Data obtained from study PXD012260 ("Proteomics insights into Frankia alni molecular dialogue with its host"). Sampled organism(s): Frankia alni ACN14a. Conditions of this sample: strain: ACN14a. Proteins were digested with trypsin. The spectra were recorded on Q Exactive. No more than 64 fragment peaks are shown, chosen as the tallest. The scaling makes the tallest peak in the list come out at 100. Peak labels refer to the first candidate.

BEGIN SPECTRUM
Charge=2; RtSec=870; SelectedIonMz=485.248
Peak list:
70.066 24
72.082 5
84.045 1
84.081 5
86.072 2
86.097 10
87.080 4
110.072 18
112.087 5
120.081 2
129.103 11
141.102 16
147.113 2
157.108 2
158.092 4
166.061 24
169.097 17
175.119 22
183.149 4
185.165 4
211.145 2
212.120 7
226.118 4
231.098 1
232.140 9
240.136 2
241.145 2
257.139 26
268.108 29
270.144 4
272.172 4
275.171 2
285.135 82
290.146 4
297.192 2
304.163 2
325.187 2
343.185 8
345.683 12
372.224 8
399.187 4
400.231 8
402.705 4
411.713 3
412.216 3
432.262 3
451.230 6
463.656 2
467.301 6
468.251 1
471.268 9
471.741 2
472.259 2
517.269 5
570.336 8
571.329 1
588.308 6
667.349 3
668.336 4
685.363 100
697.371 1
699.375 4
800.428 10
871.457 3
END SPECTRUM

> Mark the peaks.
175.119 y1 +R, 232.140 y2 +G, 517.269 y5 +GVE, 588.308 y6 +A, 685.363 y7 +P, 343.185 y7 2+, 411.713 y8 2+ +H, 285.135 b2 +FH, 157.108 y1-H2O, 158.092 y1-NH3, 667.349 y7-H2O, 668.336 y7-NH3, 402.705 y8-H2O 2+, 257.139 a2, 141.102 int. PA-CO, 169.097 int. PA, 226.118 int. PAG, 325.187 int. PAGV, 70.066 Imm-P, 72.082 Imm-V, 84.045 Imm-E-H2O, 110.072 Imm-H, 112.087 Imm-R-NH3, 120.081 Imm-F, 412.216 y8 2+ isotope

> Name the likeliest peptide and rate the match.
#1 FHPAGVEGR | 99%

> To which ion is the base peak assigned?
m/z 685.363, ion y7, the last 7 residues (PAGVEGR), charge 1+.

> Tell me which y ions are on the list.
y1, y2, y5, y6, y7 and y8.

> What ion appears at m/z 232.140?
m/z 232.140: y2, the last 2 residues (GR), charge 1+.

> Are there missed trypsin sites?
Zero missed sites.